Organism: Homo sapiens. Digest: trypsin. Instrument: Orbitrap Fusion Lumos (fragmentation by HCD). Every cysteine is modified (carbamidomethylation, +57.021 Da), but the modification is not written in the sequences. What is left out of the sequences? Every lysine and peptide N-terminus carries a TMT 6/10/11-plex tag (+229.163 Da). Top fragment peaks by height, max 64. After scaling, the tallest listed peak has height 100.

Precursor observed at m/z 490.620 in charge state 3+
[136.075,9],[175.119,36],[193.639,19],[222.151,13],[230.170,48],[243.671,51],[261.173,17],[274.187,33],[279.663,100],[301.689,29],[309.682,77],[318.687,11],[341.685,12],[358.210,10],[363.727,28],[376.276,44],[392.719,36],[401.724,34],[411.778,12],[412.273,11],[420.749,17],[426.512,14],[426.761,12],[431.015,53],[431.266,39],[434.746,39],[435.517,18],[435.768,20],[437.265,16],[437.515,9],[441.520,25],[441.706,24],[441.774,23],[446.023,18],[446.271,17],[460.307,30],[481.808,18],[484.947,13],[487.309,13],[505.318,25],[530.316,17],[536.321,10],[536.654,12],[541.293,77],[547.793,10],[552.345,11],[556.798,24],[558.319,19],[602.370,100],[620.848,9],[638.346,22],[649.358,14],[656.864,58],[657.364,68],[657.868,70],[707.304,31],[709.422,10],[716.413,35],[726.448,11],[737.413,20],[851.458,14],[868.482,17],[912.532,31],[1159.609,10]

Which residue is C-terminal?
It is lysine (K).

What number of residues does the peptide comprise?
Number of residues: 9.

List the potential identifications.
GRDPVNPEK - 99%

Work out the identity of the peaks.
- 222.151: b2 2+
- 230.170: cleaved tag
- 279.663: b3 2+
- 301.689: y3 2+
- 376.276: y1
- 434.746: b6 2+
- 484.947: p-NH3 3+
- 487.309: y2-H2O
- 505.318: y2
- 541.293: b3-NH3
- 547.793: b8 2+
- 558.319: b3
- 602.370: y3
- 638.346: b4-NH3
- 716.413: y4
- 737.413: b5-NH3
- 851.458: b6-NH3
- 868.482: b6
- 912.532: y6

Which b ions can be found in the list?
b2, b3, b6 and b8.

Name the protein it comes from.
Multifunctional procollagen lysine hydroxylase and glycosyltransferase LH3 (PLOD3, O60568), residues 30 to 38.

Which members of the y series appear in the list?
y1, y2, y3, y4 and y6.

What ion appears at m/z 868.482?
m/z 868.482 is b6: the first 6 residues (GRDPVN), charge 1+.